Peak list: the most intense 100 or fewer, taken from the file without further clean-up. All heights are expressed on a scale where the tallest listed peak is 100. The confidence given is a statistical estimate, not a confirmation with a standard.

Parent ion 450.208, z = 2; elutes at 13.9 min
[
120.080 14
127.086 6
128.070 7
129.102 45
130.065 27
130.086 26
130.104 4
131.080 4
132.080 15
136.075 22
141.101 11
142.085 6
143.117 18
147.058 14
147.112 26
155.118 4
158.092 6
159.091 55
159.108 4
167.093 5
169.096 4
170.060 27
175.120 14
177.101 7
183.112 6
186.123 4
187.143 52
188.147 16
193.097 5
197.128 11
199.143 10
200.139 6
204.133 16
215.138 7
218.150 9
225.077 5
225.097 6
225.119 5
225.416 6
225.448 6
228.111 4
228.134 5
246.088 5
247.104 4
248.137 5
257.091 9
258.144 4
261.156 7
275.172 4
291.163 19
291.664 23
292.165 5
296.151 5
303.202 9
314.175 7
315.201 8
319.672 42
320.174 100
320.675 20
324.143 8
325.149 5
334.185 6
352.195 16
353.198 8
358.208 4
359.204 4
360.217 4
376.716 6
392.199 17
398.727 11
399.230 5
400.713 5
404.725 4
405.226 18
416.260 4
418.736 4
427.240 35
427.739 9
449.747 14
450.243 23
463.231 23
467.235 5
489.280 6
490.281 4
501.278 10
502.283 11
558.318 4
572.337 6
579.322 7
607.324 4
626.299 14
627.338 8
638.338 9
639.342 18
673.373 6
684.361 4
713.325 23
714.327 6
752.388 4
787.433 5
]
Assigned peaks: 147.11 is y1 +K | 218.15 is y2 +A | 392.20 is y3 +C[Propionamide] | 463.23 is y4 +A | 626.30 is y5 +Y | 713.33 is y6 +S | 129.10 is y1-H2O | 130.09 is y1-NH3 | 200.14 is y2-H2O | 136.08 is imm Y | 159.09 is imm W | 130.10 is y1-H2O 13C | 714.33 is y6 13C
Peptide candidates:
* WSYAC[Propionamide]AK (confidence 90%)
Modified residues: propionamide on C5 | Cleavages seen: 6 of 6 | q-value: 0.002 | Observed mass: 898.401 Da | Order not fixed by the main ion series: none

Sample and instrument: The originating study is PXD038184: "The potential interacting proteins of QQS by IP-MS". The sample analysed here came from Arabidopsis thaliana. Conditions of this sample: material: anthers; time: flower stage 12-15; extract: immunoprecipitate. Proteolysis was carried out with trypsin. Spectra from LTQ, fragmentation method HCD.